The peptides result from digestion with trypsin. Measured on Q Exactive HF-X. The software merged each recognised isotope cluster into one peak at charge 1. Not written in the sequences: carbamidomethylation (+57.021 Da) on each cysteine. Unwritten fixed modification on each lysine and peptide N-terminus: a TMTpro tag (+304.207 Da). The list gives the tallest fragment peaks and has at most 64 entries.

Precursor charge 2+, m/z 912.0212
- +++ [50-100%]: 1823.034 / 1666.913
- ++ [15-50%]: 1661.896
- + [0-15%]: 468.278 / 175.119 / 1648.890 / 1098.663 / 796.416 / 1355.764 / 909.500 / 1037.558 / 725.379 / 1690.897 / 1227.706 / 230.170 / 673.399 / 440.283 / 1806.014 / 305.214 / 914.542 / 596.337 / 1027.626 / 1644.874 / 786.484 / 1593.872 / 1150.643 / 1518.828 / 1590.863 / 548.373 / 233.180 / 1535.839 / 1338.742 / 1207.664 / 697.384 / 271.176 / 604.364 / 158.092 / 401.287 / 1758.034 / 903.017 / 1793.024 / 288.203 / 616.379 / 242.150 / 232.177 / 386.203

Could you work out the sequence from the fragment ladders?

The precursor appears at m/z 912.0212 with charge 2+; its neutral mass is 1822.028 Da.

y-ion ladder, read starting at the C-terminus, from H2O plus a proton (19.018):
y1 175.119: +156.101 = R
y2 288.203: +113.084 = L/I
y3 401.287: +113.084 = L/I
y5 616.379: +215.092 = a gap that fits N + T, or Q + S (order open)
y6 673.399: +57.020 = G
y7 786.484: +113.085 = L/I
y8 914.542: +128.058 = Q
y9 1027.626: +113.084 = L/I
y10 1098.663: +71.037 = A
y11 1227.706: +129.043 = E
y12 1355.764: +128.058 = Q
Delta mass, final y ion to intact peptide (MH+): 467.27 = Y with the terminal +304.21

b ions in order from the N-terminus, measured from a proton (1.007):
b1 468.278: +467.271 = Y with the terminal +304.21
b2 596.337: +128.059 = Q
b3 725.379: +129.042 = E
b4 796.416: +71.037 = A
b5 909.500: +113.084 = L/I
b6 1037.558: +128.058 = Q
b7 1150.643: +113.085 = L/I
b8 1207.664: +57.021 = G
b? 1535.839: +328.175 = a gap (residues unknown)
From: last b ion; to: whole peptide (MH+ - H2O); difference: 269.19 = a gap that fits L/I + R (order open)

Putting the steps together: YQEALQLG[gap 215.092]LLR. This is not a full sequence. Mass does not tell L from I, so L stands for either.

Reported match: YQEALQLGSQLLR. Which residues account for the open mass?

Gap 215.092 -> SQ (215.091)
Calculated mass 1822.027 Da; observed 1822.028 Da.

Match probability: 0.99
Identified fragments: y1-NH3 = 158.092 | y1 = 175.119 | y2-NH3 = 271.176 | y2 = 288.203 | intact tag = 305.214 | internal QLGS = 386.203 | y3 = 401.287 | a1 = 440.283 | b1 = 468.278 | b2 = 596.337 | y5 = 616.379 | y6 = 673.399 | a3 = 697.384 | b3 = 725.379 | y7 = 786.484 | b4 = 796.416 | precursor-H2O++ = 903.017 | b5 = 909.500 | y8 = 914.542 | y9 = 1027.626 | b6 = 1037.558 | y10 = 1098.663 | b7 = 1150.643 | b8 = 1207.664 | y11 = 1227.706 | y12-NH3 = 1338.742 | y12 = 1355.764 | b11 = 1535.839 | precursor = 1823.034